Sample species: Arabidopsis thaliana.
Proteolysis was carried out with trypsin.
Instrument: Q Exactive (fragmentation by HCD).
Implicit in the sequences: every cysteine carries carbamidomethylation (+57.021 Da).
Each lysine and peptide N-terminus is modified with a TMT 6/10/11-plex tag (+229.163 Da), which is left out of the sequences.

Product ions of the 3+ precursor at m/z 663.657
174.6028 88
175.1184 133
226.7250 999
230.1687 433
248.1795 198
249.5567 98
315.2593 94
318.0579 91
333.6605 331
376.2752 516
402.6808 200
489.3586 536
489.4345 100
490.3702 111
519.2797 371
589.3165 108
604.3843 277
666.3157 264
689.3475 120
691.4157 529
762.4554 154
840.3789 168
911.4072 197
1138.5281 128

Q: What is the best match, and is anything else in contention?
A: MSAM[Oxidation]SSASDNASDLK - good

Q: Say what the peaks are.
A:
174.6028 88 none
175.1184 133 none
226.7250 999 none
230.1687 433 cleaved tag
248.1795 198 none
249.5567 98 none
315.2593 94 none
318.0579 91 none
333.6605 331 none
376.2752 516 y1
402.6808 200 none
489.3586 536 y2
489.4345 100 none
490.3702 111 y2+i
519.2797 371 b3
589.3165 108 none
604.3843 277 y3
666.3157 264 b4
689.3475 120 b5-CH4SO
691.4157 529 y4
762.4554 154 y5
840.3789 168 b6
911.4072 197 b7
1138.5281 128 none

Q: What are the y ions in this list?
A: y1, y2, y3, y4 and y5.